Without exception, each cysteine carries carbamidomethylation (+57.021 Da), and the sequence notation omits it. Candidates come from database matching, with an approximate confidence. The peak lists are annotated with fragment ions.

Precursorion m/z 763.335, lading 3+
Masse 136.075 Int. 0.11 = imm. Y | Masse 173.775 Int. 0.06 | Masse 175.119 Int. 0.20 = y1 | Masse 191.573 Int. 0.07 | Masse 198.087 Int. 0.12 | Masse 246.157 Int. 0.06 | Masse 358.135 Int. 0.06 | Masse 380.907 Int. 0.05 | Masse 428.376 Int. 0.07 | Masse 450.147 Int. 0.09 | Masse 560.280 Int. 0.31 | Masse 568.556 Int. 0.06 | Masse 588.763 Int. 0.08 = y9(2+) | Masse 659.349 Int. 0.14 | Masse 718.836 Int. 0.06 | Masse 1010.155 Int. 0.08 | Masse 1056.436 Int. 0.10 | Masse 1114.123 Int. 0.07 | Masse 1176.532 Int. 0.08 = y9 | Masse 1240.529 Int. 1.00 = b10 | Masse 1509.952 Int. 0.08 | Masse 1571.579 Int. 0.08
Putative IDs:
  SDAEVM[+15.9949]RFCQSFM[+15.9949]SELYR: 60%
  something unlisted: 40%
Observed mass: 2286.983 Da

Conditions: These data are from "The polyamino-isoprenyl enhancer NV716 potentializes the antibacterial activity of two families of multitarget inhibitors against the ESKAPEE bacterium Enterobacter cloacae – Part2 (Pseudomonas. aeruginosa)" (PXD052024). The sample was prepared from Pseudomonas aeruginosa BWHPSA046. The sample: strain: PAO1; material: total cell lysate; extract: streptavidin enrichment of desthiobiotin-clicked proteins. Proteins were proteolysed with trypsin. MS used: Q Exactive Plus. Fragment m/z values are singly charged equivalents where a charge could be assigned, and as recorded otherwise.